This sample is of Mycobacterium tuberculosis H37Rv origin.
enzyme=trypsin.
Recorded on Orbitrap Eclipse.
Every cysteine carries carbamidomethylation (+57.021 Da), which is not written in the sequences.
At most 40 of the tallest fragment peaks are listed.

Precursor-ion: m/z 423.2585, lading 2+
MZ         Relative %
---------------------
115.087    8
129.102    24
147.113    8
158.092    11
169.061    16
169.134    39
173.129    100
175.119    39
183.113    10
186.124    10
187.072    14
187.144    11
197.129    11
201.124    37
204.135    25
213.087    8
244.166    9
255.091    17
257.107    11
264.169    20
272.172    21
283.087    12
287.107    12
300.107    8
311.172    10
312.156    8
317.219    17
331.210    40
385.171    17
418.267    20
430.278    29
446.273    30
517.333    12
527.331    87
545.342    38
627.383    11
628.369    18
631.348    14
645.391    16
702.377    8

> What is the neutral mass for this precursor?
844.502 Da; that is (m/z − 1.00728) times 2.

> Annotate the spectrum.
129.10 = y1-H2O+, 147.11 = y1+, 173.13 = a2+, 183.11 = b2-H2O+, 186.12 = y2-H2O+, 201.12 = b2+, 204.14 = y2+, 311.17 = b3-H2O+, 312.16 = b3-NH3+, 317.22 = y3+, 418.27 = y4+, 517.33 = y5+, 627.38 = y6-H2O+, 628.37 = y6-NH3+, 645.39 = y6+

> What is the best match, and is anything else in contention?
TVQVTLGK [99%]

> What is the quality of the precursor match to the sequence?
The m/z should be 423.2582 in theory, so the error is +0.7 ppm.

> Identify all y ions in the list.
y1, y2, y3, y4, y5 and y6.

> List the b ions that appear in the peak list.
b2.

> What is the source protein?
Serine protease PepD (pepD, O53896), residues 454 to 461.